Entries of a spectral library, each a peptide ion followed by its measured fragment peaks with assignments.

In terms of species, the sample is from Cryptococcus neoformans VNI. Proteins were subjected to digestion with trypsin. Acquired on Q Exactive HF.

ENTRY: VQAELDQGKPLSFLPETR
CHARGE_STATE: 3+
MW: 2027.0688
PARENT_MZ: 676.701
# Product m/z	RA	annotation
55.055	3
69.070	2
70.066	8	imm(P)
72.081	100	imm(V)
84.045	4	imm(E-H2O)
84.081	4	imm(K-NH3)
86.097	58	imm(L/I)
101.071	3	imm(Q)
102.055	7	imm(E)
115.087	3
117.102	36
120.081	5	imm(F)
129.102	19
136.075	1
143.082	2
143.118	4
147.112	2
159.091	4
171.112	5
175.119	6	y1
183.149	4	internal PL-CO
185.165	11
186.123	7	internal GK
194.081	3
200.103	2	internal QA
200.139	5	a2
201.087	8	internal AE
201.123	2	internal LS
211.107	31	b2-NH3
211.143	3	internal PL
212.779	12
212.792	3
213.159	10
215.139	2
216.098	2	internal DQ-CO
226.118	3
227.102	2	internal PE
228.134	87	b2
242.186	3
244.093	2	internal DQ
251.634	2	y4(2+)
262.150	19
272.124	2
272.174	2
276.166	12	y2
282.144	2	b3-NH3
282.180	7
284.196	10
297.154	2
298.176	2	internal PLS
299.170	15	b3
300.191	9
312.118	2
314.168	2	internal AEL
329.145	3	internal QAE
337.222	2
355.160	3
355.232	3
373.693	2
377.177	5
385.226	2
411.186	2	b4-NH3
413.219	3
425.202	2
426.200	2
428.213	6	b4
431.231	2
448.213	6
462.765	24
470.187	2
502.261	29	y4
505.767	4
528.286	4
530.294	8	y9(2+)
541.296	4	b5
541.344	4
541.787	2
557.253	2
576.272	5
576.806	3
615.344	5	y5
622.851	2	y11(2+)
633.293	23
637.668	2
656.375	4
668.834	2
678.373	2	y12-NH3(2+)
686.881	3	y12(2+)
687.382	3	y12(2+)+i
702.344	5
744.397	3	y13(2+)
746.375	4
762.412	2	y6
800.934	2	y14(2+)
801.440	2	y14(2+)+i
825.393	2
827.473	2
900.976	2	y16(2+)
901.477	3	y16(2+)+i
924.524	4
Certainty: fairly confident

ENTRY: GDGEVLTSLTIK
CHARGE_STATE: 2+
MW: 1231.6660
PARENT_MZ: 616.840
# Product m/z	RA	annotation
55.055	5
70.066	43
72.081	48	imm(V)
74.061	4	imm(T)
84.045	6	imm(E-H2O)
84.081	10	imm(K-NH3)
86.097	100	imm(L/I)
87.056	5
88.040	4	imm(D)
101.071	7
102.055	14	imm(E)
104.053	4
110.071	9
120.081	32
127.050	7
129.102	28	y1-H2O
130.050	3
130.086	6	y1-NH3
136.076	16
145.061	4	a2
147.112	23	y1
148.060	13
157.133	36
159.076	5
159.091	15
169.097	3
173.055	12	b2
173.128	35
175.119	5
183.113	7
185.055	4
185.092	3
185.128	24
185.165	8
187.071	32
187.144	5
189.086	3
199.181	4
201.086	3
201.123	14
213.159	8
215.139	7
218.150	4
219.097	15
219.149	13
227.175	4
229.118	4
230.077	23	b3
246.127	41
247.143	4
260.197	7	y2
261.123	4
274.107	4
274.121	19
286.139	20	internal GEV
300.171	3
301.186	22
302.097	4	internal DGE
313.114	12
316.149	6
331.124	14	a4
332.160	6
341.109	26	b4-H2O
345.159	16
359.118	29	b4
361.244	12	y3
362.170	6
412.183	7
416.155	10
430.192	10	a5
440.178	10	b5-H2O
444.208	7
458.188	17	b5
459.224	3
464.251	3
474.267	4
474.327	4	y4
479.213	17
497.205	3
523.797	63
539.285	3
543.276	3	a6
546.292	4
561.356	15	y5
571.271	5	b6
573.298	7
574.287	3
587.349	3
607.833	4	parent-H2O(2+)
608.279	3
662.407	37	y6
677.312	4
686.378	3
705.379	7
713.836	8
775.491	38	y7
818.461	4
825.951	4
872.504	4
874.559	8	y8
Certainty: confident

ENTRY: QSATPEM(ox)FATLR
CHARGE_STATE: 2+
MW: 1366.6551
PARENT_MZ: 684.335
# Product m/z	RA	annotation
70.066	12	imm(P)
72.079	2
72.081	27
74.061	22	imm(T)
84.045	11	imm(E-H2O)
84.081	2
86.097	10	imm(L/I)
101.071	40	a1
102.055	3	imm(E)
104.053	3	imm(M)
129.102	5
136.076	23
141.066	8	internal SA-H2O
145.097	31	internal AT-CO
147.112	5
155.081	4	internal AT-H2O
159.076	3	internal SA
170.092	4
171.076	11
171.112	2	internal TP-CO
173.092	29	internal AT
175.119	20	y1
188.103	19	a2
198.087	23	b2-H2O
199.071	10	b2-NH3
199.107	3	internal TP
201.087	10
201.123	3
215.139	4	internal TL
216.098	70	b2
224.103	13
227.102	10	internal PE
230.113	3
235.107	3
235.144	48
242.113	5	internal SAT-H2O
251.113	5
252.097	12
258.090	3
259.139	3	a3
260.106	3
260.123	4	internal SAT
263.139	45
269.124	22	b3-H2O
270.108	17	b3-NH3
287.118	2
287.135	39	b3
288.202	8	y2
318.145	2
325.151	8
326.147	3
326.181	3
326.206	2
327.130	5
334.176	26
336.155	4
342.176	7
343.160	32
346.176	3
352.161	19
353.145	26
360.187	4	a4
370.171	46	b4-H2O
371.155	67	b4-NH3
374.137	11	internal PEM(ox)
388.182	65	b4
389.218	2
389.249	20	y3
390.201	5
393.248	3
407.228	2
417.212	7
421.245	4
435.223	14
458.745	5	y8-CH4SO(2+)
460.287	14	y4
466.722	5
481.741	4	y8-H2O(2+)
490.746	91	y8(2+)
517.246	3
521.206	2	internal PEM(ox)F
532.264	3	y9-H2O(2+)
533.146	2
541.271	15	y9(2+)
543.759	3
544.263	3
567.781	5	y10-H2O(2+)
597.252	2	b6-NH3
607.355	13	y5
634.821	3
635.315	2
643.329	22
666.322	8
666.818	16
675.328	100	parent-H2O(2+)
713.828	3
754.390	6	y6
916.484	3	y8-CH4SO
932.437	4
980.487	18	y8
Certainty: confident